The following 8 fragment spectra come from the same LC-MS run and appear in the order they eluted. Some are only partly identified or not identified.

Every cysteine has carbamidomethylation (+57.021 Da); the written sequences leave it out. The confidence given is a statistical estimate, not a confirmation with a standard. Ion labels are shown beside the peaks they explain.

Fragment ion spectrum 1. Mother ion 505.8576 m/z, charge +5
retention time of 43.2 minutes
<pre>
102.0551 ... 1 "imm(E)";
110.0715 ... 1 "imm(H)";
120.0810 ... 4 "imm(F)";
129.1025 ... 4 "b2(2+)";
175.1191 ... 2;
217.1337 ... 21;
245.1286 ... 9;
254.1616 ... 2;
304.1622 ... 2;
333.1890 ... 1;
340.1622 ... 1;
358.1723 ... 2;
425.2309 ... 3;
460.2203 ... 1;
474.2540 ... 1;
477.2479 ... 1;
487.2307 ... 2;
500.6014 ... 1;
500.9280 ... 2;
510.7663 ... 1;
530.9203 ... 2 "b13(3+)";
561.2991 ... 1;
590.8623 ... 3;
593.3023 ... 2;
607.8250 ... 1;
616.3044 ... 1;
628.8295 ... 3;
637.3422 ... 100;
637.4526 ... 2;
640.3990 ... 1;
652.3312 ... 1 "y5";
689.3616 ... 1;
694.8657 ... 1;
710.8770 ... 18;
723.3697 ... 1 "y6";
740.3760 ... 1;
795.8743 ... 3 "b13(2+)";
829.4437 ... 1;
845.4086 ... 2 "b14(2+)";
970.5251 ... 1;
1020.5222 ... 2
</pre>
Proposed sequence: KKDEEDKPHPQEEVIATEFQK 90%
Calculated monoisotopic mass: 2524.2445 Da
Precursor neutral mass: 2524.252 Da

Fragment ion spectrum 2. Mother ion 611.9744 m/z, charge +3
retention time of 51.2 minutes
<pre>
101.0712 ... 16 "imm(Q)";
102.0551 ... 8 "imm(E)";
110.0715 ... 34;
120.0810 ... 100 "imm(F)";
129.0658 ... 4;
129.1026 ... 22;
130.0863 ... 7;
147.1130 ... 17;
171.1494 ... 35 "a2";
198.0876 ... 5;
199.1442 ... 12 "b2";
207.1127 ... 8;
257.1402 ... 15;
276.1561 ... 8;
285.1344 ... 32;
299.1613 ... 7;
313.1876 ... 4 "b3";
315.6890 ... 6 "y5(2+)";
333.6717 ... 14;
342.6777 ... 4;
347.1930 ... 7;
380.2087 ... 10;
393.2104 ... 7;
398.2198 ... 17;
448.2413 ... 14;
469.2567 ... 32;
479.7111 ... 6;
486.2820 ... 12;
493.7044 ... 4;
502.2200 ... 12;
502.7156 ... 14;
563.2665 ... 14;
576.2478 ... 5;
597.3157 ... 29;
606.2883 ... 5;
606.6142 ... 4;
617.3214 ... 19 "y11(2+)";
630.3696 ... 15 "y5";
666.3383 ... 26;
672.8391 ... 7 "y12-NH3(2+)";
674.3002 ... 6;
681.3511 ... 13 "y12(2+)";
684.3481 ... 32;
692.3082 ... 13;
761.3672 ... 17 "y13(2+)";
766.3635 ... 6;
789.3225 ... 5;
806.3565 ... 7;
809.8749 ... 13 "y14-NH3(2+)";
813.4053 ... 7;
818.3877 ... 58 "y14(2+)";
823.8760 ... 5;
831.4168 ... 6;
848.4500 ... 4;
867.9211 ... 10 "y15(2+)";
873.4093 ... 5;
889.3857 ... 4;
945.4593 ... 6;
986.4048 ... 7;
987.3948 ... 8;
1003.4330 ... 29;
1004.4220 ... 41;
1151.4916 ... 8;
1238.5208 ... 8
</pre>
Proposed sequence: VVNCQGNAVFDGELRR 90%
Calculated monoisotopic mass: 1832.8952 Da
Precursor neutral mass: 1832.901 Da

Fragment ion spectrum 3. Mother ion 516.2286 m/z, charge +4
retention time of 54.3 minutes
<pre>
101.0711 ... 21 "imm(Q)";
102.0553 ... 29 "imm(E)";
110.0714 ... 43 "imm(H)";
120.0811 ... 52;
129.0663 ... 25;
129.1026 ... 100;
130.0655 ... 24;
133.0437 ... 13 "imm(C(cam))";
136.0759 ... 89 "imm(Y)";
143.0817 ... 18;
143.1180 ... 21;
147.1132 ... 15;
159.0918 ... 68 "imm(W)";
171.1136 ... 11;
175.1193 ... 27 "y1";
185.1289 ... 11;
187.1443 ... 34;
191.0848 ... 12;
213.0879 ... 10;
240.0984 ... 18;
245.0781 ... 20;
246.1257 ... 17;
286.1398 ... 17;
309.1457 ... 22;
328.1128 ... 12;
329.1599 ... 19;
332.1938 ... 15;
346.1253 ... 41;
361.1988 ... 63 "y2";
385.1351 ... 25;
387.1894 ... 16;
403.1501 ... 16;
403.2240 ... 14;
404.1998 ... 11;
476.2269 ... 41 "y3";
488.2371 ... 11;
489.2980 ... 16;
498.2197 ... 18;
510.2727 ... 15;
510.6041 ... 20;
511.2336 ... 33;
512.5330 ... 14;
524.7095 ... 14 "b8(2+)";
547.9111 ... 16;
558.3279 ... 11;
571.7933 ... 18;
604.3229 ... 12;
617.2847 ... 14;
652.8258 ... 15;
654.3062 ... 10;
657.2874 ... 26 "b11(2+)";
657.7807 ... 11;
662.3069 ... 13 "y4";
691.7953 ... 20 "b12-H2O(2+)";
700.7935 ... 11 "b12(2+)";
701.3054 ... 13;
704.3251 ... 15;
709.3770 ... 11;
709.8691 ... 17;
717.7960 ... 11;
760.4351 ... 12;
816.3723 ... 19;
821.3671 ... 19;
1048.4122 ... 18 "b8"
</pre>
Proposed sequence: KEQYSCDHPPASWDWR 85%
Calculated monoisotopic mass: 2060.8799 Da
Precursor neutral mass: 2060.885 Da

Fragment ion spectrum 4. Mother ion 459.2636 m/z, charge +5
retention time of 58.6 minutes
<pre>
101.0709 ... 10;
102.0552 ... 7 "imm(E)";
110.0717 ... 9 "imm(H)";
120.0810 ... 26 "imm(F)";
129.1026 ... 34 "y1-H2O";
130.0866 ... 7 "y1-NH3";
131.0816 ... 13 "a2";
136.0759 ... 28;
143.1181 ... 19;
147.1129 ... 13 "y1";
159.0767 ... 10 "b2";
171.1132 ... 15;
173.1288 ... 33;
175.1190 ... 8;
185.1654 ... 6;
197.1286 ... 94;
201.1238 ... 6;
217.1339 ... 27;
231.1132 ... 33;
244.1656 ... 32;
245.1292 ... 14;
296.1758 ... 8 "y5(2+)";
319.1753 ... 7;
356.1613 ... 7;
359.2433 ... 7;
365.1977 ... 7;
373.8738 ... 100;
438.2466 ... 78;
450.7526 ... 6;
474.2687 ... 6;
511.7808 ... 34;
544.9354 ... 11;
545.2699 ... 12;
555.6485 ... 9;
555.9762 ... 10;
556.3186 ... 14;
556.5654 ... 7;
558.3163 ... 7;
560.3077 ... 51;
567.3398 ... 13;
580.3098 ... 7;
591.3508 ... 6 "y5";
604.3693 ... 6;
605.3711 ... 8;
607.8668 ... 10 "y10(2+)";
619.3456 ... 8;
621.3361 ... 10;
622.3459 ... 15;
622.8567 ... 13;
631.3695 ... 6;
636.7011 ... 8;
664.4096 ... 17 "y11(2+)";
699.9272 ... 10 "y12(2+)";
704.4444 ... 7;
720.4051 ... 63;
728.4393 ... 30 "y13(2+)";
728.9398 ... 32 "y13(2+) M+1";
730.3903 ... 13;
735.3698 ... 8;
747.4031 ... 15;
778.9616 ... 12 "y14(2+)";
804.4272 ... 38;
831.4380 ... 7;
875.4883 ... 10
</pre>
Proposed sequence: ASNLHGGVTGALLRPEKPFLSK 90%
Calculated monoisotopic mass: 2291.2750 Da
Precursor neutral mass: 2291.282 Da

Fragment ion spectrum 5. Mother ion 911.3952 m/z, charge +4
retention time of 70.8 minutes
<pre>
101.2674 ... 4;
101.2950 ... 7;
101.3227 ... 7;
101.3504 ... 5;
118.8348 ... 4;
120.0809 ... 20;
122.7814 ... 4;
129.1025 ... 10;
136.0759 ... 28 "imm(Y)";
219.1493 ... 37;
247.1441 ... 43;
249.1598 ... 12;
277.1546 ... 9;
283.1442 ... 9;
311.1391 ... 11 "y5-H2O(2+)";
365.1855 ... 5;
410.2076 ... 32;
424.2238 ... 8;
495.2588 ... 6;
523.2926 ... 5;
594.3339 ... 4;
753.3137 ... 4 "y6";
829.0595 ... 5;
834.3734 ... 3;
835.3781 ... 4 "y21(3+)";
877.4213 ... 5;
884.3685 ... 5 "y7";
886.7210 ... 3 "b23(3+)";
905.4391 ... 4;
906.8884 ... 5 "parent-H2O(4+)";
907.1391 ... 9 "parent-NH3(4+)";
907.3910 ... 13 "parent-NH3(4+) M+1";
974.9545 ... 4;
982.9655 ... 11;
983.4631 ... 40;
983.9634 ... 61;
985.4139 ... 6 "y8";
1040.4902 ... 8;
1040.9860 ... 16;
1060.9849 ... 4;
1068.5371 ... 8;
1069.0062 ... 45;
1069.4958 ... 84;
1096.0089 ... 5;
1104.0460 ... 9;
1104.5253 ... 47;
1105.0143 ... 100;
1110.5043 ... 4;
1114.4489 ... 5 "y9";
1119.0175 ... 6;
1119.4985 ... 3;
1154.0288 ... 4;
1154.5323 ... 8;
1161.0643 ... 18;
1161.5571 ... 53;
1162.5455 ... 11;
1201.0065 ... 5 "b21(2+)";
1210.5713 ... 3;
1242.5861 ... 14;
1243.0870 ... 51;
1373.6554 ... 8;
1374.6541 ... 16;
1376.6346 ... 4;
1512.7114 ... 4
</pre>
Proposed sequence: TNWTYDSAEARREADEMSESAKETMNEGYDR 60%
Precursor neutral mass: 3641.552 Da
Probable co-eluting peptide: VFYLAGNPDIEHPETMQQQQQQK (3+), giving b2 = 247.1441, b3 = 410.2076, b4 = 523.2926, b5 = 594.3339, y11 = 1373.6554

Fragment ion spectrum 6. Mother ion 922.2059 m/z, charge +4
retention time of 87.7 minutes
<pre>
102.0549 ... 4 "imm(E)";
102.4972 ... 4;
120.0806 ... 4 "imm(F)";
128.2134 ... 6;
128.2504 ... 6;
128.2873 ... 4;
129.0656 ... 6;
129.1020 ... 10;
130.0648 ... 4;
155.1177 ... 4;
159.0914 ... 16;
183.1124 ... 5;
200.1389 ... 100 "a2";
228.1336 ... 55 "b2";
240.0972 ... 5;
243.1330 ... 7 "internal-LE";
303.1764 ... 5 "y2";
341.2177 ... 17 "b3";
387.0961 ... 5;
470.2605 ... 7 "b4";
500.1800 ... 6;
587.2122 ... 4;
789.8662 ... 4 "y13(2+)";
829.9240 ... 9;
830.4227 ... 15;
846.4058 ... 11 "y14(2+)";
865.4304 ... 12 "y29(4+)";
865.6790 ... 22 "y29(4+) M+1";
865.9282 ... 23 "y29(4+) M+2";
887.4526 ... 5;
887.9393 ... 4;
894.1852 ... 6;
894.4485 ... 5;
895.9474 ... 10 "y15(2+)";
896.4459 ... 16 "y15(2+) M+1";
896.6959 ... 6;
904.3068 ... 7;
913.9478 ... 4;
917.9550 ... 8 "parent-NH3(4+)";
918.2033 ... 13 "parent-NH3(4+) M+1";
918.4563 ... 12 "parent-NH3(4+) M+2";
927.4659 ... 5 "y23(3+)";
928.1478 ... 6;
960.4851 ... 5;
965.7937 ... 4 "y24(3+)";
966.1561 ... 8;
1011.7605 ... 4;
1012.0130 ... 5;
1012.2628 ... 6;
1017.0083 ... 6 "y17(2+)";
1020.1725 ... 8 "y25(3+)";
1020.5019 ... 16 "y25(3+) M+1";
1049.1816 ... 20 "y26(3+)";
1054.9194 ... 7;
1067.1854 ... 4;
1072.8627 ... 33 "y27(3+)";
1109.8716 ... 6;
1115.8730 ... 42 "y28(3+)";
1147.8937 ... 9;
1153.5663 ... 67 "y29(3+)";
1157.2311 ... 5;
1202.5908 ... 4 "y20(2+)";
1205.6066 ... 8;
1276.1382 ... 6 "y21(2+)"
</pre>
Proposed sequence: NILEASYDTKFEEINKVLFSREEGQQQGEQR 90%
Calculated monoisotopic mass: 3684.8020 Da
Precursor neutral mass: 3684.794 Da

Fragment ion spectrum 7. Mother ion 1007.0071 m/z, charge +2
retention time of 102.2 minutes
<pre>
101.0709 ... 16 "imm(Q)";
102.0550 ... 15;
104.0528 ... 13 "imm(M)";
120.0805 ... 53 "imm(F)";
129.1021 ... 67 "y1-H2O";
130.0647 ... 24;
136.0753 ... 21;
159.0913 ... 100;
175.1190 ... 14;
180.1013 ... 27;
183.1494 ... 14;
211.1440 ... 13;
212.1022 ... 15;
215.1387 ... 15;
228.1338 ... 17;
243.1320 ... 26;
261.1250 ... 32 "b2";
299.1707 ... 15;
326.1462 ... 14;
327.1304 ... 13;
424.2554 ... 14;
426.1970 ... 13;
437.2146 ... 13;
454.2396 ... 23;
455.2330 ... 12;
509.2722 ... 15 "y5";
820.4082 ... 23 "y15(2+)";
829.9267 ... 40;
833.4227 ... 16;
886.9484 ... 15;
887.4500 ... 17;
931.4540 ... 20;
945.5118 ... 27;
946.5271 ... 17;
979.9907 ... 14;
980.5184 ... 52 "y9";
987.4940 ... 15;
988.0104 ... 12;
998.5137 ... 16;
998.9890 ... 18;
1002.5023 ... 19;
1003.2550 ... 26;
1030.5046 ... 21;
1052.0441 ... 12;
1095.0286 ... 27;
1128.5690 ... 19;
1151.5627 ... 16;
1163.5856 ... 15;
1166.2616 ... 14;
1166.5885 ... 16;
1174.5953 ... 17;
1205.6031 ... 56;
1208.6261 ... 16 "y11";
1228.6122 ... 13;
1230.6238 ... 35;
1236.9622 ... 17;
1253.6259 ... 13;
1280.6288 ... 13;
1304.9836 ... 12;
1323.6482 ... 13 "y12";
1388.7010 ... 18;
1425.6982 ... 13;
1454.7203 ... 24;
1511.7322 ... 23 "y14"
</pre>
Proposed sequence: LM[+15.9949]LQSTDDLPLNFGFTGK 90%
Calculated monoisotopic mass: 2011.9925 Da
Precursor neutral mass: 2012.000 Da

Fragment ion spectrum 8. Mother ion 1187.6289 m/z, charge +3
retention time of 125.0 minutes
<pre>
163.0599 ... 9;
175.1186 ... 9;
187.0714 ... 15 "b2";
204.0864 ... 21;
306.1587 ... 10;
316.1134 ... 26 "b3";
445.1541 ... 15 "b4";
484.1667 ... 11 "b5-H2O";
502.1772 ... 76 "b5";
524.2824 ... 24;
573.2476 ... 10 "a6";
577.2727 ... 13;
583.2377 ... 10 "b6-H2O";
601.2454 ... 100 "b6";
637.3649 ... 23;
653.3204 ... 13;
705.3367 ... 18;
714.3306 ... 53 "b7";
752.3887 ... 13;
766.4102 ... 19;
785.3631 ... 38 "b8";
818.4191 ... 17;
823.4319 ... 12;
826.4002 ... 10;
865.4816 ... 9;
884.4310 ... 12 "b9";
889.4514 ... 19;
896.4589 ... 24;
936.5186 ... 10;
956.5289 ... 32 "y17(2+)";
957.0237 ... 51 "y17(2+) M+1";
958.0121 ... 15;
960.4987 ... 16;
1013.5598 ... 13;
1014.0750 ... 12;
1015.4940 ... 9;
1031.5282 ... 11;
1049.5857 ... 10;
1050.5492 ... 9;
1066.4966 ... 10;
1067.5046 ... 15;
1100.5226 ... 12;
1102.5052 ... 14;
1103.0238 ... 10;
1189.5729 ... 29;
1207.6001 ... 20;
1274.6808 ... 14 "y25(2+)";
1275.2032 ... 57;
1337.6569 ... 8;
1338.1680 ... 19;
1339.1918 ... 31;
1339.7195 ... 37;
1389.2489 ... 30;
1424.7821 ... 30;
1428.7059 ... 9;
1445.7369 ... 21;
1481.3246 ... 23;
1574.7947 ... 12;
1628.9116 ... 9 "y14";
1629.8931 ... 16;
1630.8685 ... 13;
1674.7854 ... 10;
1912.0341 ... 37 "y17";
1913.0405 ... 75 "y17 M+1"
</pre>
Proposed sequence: [+42.0106]-SGEEGVIAVEPAAAAAAIPGEPMDIMTALQLVLRK 90%
Calculated monoisotopic mass: 3559.8630 Da
Precursor neutral mass: 3559.865 Da

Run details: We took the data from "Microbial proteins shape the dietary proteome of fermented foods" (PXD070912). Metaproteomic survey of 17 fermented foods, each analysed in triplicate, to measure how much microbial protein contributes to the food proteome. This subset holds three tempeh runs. Conditions of this sample: material: tempeh; extract: SDS lysate, S-Trap tryptic peptides. The enzyme used for digestion was trypsin. Fragment spectra were generated by HCD and measured on Orbitrap Exploris 480.